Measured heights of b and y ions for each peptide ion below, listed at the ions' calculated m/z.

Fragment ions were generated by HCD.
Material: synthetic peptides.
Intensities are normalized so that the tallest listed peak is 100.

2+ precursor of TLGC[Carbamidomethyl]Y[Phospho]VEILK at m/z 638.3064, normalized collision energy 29
[147.1128] 13 y1 | [215.1390] 29 b2 | [260.1969] 14 y2 | [272.1605] 5 b3 | [373.2809] 6 y3 | [502.3235] 7 y4 | [502.7298] 7 y7++ | [531.2405] 48 y8++ |
[587.7825] 14 y9++ | [601.3920] 8 y5 | [844.4216] 15 y6 | [903.3318] 2 b7 | [1004.4523] 8 y7 | [1016.4158] 2 b8 | [1061.4738] 100 y8 | [1174.5577] 3 y9

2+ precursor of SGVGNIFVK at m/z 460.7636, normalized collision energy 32
[145.0608] 18 b2 | [147.1128] 17 y1 | [244.1292] 6 b3 | [246.1812] 15 y2 | [339.2027] 2 y6++ | [388.7369] 2 y7++ | [393.2496] 23 y3 | [415.1936] 4 b5 |
[506.3337] 7 y4 | [620.3766] 10 y5 | [677.3981] 100 y6 | [776.4665] 14 y7 | [833.4880] 10 y8

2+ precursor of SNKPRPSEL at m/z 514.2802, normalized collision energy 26
[132.1019] 3 y1 | [202.0822] 9 b2 | [330.1772] 4 b3 | [413.7427] 14 y7++ | [445.2293] 3 y4 | [448.7329] 9 b8++ | [470.7642] 4 y8++ | [583.3311] 2 b5 |
[601.3304] 3 y5 | [698.3832] 100 y6 | [826.4781] 14 y7 | [896.4584] 3 b8

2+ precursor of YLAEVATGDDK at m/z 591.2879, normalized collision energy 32
[147.1128] 3 y1 | [262.1397] 16 y2 | [277.1547] 46 b2 | [348.1918] 11 b3 | [377.1667] 4 y3 | [434.1881] 15 y4 | [477.2344] 5 b4 | [535.2358] 24 y5 |
[606.2729] 37 y6 | [705.3414] 29 y7 | [834.3840] 23 y8 | [905.4211] 100 y9 | [1018.5051] 10 y10

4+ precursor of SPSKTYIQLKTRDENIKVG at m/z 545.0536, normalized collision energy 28
[175.1077] 67 y2 | [185.0921] 67 b2 | [506.9473] 67 b13+++ | [580.3251] 67 y10++ | [593.3317] 67 y15+++ | [636.0301] 33 y16+++ | [636.8671] 67 y11++ | [659.3723] 33 y6 |
[665.0407] 100 y17+++ | [668.3688] 67 b17+++ | [700.8964] 33 y12++ | [701.3917] 67 b18+++

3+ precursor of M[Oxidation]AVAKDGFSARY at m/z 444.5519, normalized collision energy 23
[182.0812] 11 y1 | [219.0798] 20 b2 | [248.6293] 6 y4++ | [316.6573] 1 b6++ | [318.1482] 15 b3 | [322.1635] 3 y5++ | [338.1823] 1 y2 | [409.2194] 11 y3 |
[418.7022] 4 b8++ | [472.2352] 17 y8++ | [496.2514] 44 y4 | [507.7538] 79 y9++ | [557.2880] 100 y10++ | [592.8066] 45 y11++ | [643.3198] 6 y5 | [689.3287] 3 b7 |
[700.3413] 8 y6 | [815.3682] 13 y7 | [943.4632] 2 y8 | [1014.5003] 1 y9

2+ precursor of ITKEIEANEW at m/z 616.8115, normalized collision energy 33
[205.0972] 100 y1 | [215.1390] 27 b2 | [334.1397] 10 y2 | [343.2340] 15 b3 | [357.7053] 2 b6++ | [393.2238] 2 b7++ | [448.1827] 5 y3 | [450.2453] 3 b8++ |
[472.2766] 60 b4 | [514.7666] 4 b9++ | [519.2198] 3 y4 | [585.3607] 22 b5 | [648.2624] 3 y5 | [714.4033] 17 b6 | [761.3464] 1 y6 | [785.4404] 16 b7 |
[899.4833] 15 b8 | [1018.4840] 9 y8 | [1028.5259] 14 b9 | [1119.5317] 7 y9

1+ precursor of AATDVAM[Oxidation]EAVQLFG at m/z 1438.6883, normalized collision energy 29
[359.1561] 8 b4 | [458.2245] 17 b5 | [529.2617] 19 b6 | [676.2971] 23 b7 | [805.3397] 65 b8 | [876.3768] 100 b9 | [975.4452] 72 b10 | [1103.5038] 35 b11 |
[1216.5878] 49 b12 | [1363.6562] 11 b13

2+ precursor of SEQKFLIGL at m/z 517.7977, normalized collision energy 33
[132.1019] 57 y1 | [189.1234] 100 y2 | [217.0819] 35 b2 | [302.2074] 8 y3 | [345.1405] 14 b3 | [473.2354] 13 b4 | [620.3038] 31 b5 | [690.4549] 16 y6 |
[733.3879] 64 b6 | [818.5134] 14 y7 | [846.4720] 15 b7 | [903.4935] 7 b8

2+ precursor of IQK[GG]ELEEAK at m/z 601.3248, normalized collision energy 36
[147.1128] 42 y1 | [218.1499] 74 y2 | [242.1499] 32 b2 | [347.1925] 30 y3 | [476.2351] 38 y4 | [480.7535] 5 y7++ | [484.2878] 17 b3 | [544.7828] 3 y8++ |
[589.3192] 58 y5 | [613.3304] 4 b4 | [718.3618] 68 y6 | [855.4570] 2 b6 | [960.4996] 100 y7 | [984.4996] 2 b7 | [1088.5582] 17 y8

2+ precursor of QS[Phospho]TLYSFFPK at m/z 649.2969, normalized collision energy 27
[147.1128] 10 y1 | [244.1656] 81 y2 | [296.0642] 7 b2 | [391.2340] 27 y3 | [394.7025] 2 y6++ | [397.1119] 3 b3 | [510.1960] 3 b4 | [538.3024] 13 y4 |
[625.3344] 82 y5 | [788.3978] 100 y6 | [901.4818] 20 y7 | [1002.5295] 13 y8 | [1169.5278] 5 y9